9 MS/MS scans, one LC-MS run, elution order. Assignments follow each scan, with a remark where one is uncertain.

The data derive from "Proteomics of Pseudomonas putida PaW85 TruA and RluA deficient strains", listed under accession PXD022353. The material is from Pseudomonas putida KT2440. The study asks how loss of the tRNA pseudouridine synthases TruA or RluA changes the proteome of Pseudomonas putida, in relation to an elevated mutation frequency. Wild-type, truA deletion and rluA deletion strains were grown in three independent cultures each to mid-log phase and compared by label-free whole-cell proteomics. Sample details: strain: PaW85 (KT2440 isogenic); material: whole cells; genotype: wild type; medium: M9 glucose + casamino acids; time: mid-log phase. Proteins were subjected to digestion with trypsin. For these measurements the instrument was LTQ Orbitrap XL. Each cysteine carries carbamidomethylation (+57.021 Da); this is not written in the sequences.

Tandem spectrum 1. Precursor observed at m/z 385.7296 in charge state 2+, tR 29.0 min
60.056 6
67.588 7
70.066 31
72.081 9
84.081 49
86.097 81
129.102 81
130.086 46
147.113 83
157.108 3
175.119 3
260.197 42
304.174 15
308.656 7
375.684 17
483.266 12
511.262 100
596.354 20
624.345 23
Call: RPGAEIK (prob. 0.45)
Precursor neutral mass: 769.445 Da
Peak labels:
60.056 6 ?
67.588 7 ?
70.066 31 imm P
72.081 9 ?
84.081 49 imm K-NH3
86.097 81 imm L/I
129.102 81 y1-H2O
130.086 46 y1-NH3
147.113 83 y1
157.108 3 ?
175.119 3 ?
260.197 42 y2
304.174 15 ?
308.656 7 ?
375.684 17 ?
483.266 12 a5
511.262 100 b5
596.354 20 a6
624.345 23 b6

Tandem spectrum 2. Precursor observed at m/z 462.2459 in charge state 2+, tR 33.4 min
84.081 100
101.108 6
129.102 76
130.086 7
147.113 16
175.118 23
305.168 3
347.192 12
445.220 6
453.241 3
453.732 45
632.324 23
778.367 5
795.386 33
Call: KYAVDAEK (prob. 0.95)
Share of listed intensity explained: 91%
Precursor neutral mass: 922.477 Da
Order taken from the database: A3-D5, A6-E7
Peak labels:
84.081 100 imm K-NH3
101.108 6 a1
129.102 76 y1-H2O
130.086 7 y1-NH3
147.113 16 y1
175.118 23 ?
305.168 3 ?
347.192 12 y3
445.220 6 ?
453.241 3 precursor-H2O++
453.732 45 precursor-NH3++
632.324 23 y6
778.367 5 y7-NH3
795.386 33 y7

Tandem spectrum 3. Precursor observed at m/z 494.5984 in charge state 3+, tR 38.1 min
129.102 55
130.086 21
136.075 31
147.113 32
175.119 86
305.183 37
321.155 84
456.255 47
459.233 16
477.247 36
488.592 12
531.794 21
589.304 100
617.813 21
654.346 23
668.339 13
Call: DRPRQPQLADGTK (prob. 0.90)
Share of listed intensity explained: 56%
Precursor neutral mass: 1480.773 Da
Order taken from the database: R2-A9
Peak labels:
129.102 55 y1-H2O
130.086 21 y1-NH3
136.075 31 ?
147.113 32 y1
175.119 86 ?
305.183 37 y3
321.155 84 ?
456.255 47 y12+++
459.233 16 ?
477.247 36 ?
488.592 12 precursor-H2O+++
531.794 21 b9++
589.304 100 b10++
617.813 21 b11++
654.346 23 ?
668.339 13 b12++

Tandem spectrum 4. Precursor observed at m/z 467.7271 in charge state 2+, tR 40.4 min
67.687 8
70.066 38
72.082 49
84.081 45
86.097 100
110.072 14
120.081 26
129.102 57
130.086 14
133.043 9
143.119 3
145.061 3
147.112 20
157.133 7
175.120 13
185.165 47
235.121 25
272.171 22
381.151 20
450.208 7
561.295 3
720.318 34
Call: no peptide assigned
Precursor neutral mass: 933.440 Da

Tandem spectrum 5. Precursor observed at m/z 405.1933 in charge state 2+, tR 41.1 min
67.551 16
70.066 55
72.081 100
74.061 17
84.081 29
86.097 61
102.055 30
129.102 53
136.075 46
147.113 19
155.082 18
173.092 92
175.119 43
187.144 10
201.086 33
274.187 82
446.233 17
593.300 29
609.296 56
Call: AEYGDVR (prob. 0.80)
Precursor neutral mass: 808.372 Da
Peak labels:
67.551 16 ?
70.066 55 ?
72.081 100 imm V
74.061 17 ?
84.081 29 ?
86.097 61 ?
102.055 30 imm E
129.102 53 ?
136.075 46 imm Y
147.113 19 ?
155.082 18 ?
173.092 92 a2
175.119 43 y1
187.144 10 ?
201.086 33 b2
274.187 82 y2
446.233 17 y4
593.300 29 ?
609.296 56 y5

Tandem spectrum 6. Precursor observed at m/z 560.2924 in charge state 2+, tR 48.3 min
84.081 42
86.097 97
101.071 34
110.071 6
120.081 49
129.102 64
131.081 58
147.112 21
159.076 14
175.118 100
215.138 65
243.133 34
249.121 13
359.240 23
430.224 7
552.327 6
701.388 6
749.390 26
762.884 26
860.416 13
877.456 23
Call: IEQDFQALR (prob. 0.70); or LEQAQQQFK (prob. 0.15); or LEQVEQFAR (prob. 0.10)
The fragments do not clearly separate these candidates.
Precursor neutral mass: 1118.570 Da
Peak labels (first sequence):
84.081 42 ?
86.097 97 imm L/I
101.071 34 imm Q
110.071 6 ?
120.081 49 imm F
129.102 64 ?
131.081 58 ?
147.112 21 ?
159.076 14 ?
175.118 100 y1
215.138 65 a2
243.133 34 b2
249.121 13 ?
359.240 23 y3
430.224 7 y7-H2O++
552.327 6 ?
701.388 6 ?
749.390 26 y6
762.884 26 ?
860.416 13 y7-NH3
877.456 23 y7

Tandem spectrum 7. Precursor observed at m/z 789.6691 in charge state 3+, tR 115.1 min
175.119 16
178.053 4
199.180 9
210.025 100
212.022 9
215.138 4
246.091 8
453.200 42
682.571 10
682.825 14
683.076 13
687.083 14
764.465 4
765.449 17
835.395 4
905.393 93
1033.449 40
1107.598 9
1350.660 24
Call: none found
Precursor neutral mass: 2365.985 Da

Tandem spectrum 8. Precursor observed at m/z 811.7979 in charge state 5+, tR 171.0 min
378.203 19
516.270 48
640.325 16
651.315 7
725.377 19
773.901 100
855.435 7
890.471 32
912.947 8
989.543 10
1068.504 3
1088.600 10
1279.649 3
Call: no confident match
Precursor neutral mass: 4053.953 Da

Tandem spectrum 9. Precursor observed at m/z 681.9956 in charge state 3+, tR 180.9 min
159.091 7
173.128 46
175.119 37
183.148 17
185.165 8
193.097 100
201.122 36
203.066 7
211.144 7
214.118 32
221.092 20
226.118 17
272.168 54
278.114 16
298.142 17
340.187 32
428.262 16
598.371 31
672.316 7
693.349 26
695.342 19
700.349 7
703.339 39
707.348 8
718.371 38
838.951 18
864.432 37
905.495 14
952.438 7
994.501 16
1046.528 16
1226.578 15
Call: no reliable match
Precursor neutral mass: 2042.965 Da